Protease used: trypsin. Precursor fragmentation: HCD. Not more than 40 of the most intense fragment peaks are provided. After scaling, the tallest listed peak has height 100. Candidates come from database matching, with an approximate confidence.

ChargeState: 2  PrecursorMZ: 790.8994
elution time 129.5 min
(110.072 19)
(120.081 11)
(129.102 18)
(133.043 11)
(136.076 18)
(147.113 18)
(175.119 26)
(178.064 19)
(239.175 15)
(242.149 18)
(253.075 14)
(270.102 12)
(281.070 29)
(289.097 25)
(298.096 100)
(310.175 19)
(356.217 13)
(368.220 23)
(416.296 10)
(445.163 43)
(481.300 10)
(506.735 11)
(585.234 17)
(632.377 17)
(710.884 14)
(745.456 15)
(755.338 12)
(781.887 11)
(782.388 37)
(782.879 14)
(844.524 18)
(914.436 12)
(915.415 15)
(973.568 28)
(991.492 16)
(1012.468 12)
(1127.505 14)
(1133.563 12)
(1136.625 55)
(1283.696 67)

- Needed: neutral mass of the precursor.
  Subtract 1.00728 from the m/z and multiply the result by 2: 1579.784 Da.

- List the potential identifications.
  C(cam)HFYEVLSEIKR
Confidence: confident, 99%
Runners-up: none close

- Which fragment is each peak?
    110.072 Imm-H
  120.081 Imm-F
  133.043 a1
  136.076 Imm-Y
  175.119 y1
  270.102 a2
  298.096 b2
  416.296 y3
  445.163 b3
  632.377 y5
  710.884 y11 2+
  745.456 y6
  781.887 precursor-H2O 2+
  782.388 precursor-NH3 2+
  844.524 y7
  973.568 y8
  1136.625 y9
  1283.696 y10

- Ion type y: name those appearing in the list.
  y1, y3, y5, y6, y7, y8, y9, y10 and y11.

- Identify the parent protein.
  Protein virilizer homolog (VIRMA, Q69YN4), residues 557 to 568.